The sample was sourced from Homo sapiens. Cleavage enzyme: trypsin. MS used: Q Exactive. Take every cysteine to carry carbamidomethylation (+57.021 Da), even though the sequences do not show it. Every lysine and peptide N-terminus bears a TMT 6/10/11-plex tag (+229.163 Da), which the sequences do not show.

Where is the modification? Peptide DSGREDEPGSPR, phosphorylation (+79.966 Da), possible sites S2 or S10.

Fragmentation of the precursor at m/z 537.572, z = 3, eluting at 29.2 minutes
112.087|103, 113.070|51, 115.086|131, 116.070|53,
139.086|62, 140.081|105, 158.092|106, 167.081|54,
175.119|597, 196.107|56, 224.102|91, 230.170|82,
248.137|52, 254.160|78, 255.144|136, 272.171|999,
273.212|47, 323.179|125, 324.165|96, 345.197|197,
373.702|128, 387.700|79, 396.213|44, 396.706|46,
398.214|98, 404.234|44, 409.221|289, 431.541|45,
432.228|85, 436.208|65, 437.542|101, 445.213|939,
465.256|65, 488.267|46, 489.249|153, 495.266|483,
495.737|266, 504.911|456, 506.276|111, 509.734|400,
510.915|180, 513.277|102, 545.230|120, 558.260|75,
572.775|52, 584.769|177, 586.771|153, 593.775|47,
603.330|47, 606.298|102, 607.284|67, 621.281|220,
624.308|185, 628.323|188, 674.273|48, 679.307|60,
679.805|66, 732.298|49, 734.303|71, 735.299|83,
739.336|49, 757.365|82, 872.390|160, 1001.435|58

S10 accounts for b_6^2+ at 445.213, b_3 at 489.249 and b_7^2+ at 509.734, which S2 cannot do. Answer: S10 (DSGREDEPGS[+79.9663]PR).

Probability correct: 0.99
Fragment matches:
R-NH3 immonium: 112.087
y_1-NH3: 158.092
y_1: 175.119
tag ion: 230.170
y_5-H3PO4^2+: 248.137
y_2-H2O: 254.160
y_2-NH3: 255.144
y_2: 272.171
b_4^2+: 323.179
b_1: 345.197
b_5^2+: 387.700
y_4-H3PO4: 398.214
a_2: 404.234
b_2: 432.228
b_6-H2O^2+: 436.208
b_6^2+: 445.213
b_3: 489.249
y_5-H3PO4: 495.266
p-H3PO4^3+: 504.911
b_7^2+: 509.734
b_8^2+: 558.260
y_11-H3PO4^2+: 584.769
b_9^2+: 586.771
b_10-H3PO4^2+: 621.281
y_6-H3PO4: 624.308
b_4-NH3: 628.323
y_7-H3PO4: 739.336
b_5-NH3: 757.365
b_6-NH3: 872.390
b_7-NH3: 1001.435